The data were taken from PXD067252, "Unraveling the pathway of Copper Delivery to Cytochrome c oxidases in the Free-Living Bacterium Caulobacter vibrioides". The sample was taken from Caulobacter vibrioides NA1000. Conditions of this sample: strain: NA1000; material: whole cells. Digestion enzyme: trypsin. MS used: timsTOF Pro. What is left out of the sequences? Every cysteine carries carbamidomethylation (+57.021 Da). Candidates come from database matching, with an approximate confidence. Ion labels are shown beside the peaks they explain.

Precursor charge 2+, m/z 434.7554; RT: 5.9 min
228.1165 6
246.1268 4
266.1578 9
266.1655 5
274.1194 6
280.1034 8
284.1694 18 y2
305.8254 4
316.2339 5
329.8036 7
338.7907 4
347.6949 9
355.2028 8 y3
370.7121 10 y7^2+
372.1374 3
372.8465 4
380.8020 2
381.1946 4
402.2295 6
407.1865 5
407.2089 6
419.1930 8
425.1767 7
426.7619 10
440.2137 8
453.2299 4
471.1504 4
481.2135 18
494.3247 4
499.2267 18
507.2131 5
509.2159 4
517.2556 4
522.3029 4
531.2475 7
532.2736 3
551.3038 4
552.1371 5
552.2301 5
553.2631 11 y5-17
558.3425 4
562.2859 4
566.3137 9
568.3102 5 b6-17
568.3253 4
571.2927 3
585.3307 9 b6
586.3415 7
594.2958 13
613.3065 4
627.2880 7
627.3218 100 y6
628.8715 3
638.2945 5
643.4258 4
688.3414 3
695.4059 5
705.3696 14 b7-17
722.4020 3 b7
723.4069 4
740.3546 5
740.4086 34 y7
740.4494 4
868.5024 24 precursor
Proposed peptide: KLGQSAHK
Probability correct: 98%
Molecular formula: C37H65N13O11; Monoisotopic mass: 867.4926 Da; Error: +4.1 ppm; Explained intensity: 43%; Backbone bonds with an ion: 5 of 7; Precursor neutral mass: 867.496 Da; Stretches of unproven order: G3-S5